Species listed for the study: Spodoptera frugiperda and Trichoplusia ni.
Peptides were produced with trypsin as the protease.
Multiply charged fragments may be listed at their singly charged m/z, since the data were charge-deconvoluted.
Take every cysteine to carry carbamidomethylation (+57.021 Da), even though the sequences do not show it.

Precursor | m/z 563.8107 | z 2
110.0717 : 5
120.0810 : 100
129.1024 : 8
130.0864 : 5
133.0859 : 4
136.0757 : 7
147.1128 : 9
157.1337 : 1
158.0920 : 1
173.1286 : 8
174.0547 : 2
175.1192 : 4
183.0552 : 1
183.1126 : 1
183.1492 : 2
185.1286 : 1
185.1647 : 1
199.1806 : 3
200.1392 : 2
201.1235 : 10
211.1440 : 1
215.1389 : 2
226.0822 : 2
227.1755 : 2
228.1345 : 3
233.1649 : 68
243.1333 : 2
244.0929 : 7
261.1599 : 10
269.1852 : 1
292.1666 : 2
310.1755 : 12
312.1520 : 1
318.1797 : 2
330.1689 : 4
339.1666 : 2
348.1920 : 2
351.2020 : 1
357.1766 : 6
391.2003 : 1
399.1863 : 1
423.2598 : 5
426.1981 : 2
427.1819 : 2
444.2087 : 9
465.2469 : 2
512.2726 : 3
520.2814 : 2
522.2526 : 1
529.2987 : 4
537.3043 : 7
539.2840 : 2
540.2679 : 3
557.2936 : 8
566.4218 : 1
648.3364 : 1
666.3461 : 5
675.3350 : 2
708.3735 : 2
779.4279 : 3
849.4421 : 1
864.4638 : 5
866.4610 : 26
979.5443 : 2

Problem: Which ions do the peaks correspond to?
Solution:
- y(1), 147.1128
- y(2), 310.1755
- y(3), 423.2598
- y(4), 537.3043
- y(5), 666.3461
- y(6), 779.4279
- y(7), 866.4610
- y(8), 979.5443
- b(2), 261.1599
- b(3), 348.1920
- y(1)-H2O, 129.1024
- y(1)-NH3, 130.0864
- y(2)-H2O, 292.1666
- y(4)-NH3, 520.2814
- y(5)-H2O, 648.3364
- y(7)-NH3, 849.4421
- a(2), 233.1649
- internal-IS-CO, 173.1286
- internal-IS-H2O, 183.1126
- internal-NL-CO, 200.1392
- internal-IS, 201.1235
- internal-LE-CO, 215.1389
- internal-EN-H2O, 226.0822
- internal-NL, 228.1345
- internal-LE, 243.1333
- internal-EN, 244.0929
- internal-LEN-H2O, 339.1666
- internal-LEN, 357.1766
- internal-NLY, 391.2003
- internal-SLEN, 444.2087
- F immonium, 120.0810
- Y immonium, 136.0757

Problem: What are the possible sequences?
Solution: FISLENLYK
Reliability: almost certain
Alternatives: -

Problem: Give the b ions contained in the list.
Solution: b2 and b3.

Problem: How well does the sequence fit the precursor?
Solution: From the calculated m/z, 563.8108, an error of -0.1 ppm follows.

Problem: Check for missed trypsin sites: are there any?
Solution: It has none.

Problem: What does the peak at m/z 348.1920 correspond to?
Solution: m/z 348.1920 is identified as b(3), representing the first 3 residues (FIS), charge 1+.